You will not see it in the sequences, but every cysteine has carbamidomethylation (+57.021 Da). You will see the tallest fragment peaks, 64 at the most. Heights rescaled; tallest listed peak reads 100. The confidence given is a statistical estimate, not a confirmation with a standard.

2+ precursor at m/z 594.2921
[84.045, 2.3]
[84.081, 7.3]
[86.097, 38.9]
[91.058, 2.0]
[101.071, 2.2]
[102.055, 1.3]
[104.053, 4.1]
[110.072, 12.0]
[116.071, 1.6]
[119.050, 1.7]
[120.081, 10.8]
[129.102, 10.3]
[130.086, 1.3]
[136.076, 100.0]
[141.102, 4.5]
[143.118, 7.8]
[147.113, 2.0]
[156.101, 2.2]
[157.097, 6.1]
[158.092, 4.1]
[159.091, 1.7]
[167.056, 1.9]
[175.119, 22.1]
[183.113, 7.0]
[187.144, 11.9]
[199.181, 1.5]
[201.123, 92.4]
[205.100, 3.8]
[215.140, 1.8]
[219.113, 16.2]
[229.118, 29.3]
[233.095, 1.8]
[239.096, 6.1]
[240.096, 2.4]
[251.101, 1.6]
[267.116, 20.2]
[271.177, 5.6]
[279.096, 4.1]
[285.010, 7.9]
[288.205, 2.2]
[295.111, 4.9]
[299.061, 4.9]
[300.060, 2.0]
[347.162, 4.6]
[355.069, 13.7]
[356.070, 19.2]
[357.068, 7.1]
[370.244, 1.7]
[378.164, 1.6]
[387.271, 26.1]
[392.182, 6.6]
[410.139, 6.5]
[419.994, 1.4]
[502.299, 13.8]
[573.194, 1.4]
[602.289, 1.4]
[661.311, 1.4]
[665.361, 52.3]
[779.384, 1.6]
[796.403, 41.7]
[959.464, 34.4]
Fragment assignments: 175.119 is y1, 288.205 is y2, 387.271 is y3, 502.299 is y4, 665.361 is y5, 796.403 is y6, 959.464 is y7, 229.118 is b2, 392.182 is b3, 158.092 is y1-NH3, 271.177 is y2-NH3, 370.244 is y3-NH3, 201.123 is a2, 251.101 is internal-YD-CO, 267.116 is internal-YM-CO, 279.096 is internal-YD, 295.111 is internal-YM, 378.164 is internal-YDV, 410.139 is internal-MYD, 86.097 is immonium L/I, 104.053 is immonium M, 136.076 is immonium Y
Best match: DLYMYDVLR
Conf.: 99%
Alternatives: n/a
PTMs: none; Molecular formula: C54H82N12O16S; Theoretical neutral mass: 1186.5692 Da; Share of listed intensity explained: 72%; Bond coverage: 7 of 8; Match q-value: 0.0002; Species: Dreissena polymorpha

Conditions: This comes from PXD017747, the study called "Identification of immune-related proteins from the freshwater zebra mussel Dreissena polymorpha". The sample comes from Dreissena polymorpha. Protein digestion was performed with trypsin. Data acquired on Q Exactive HF.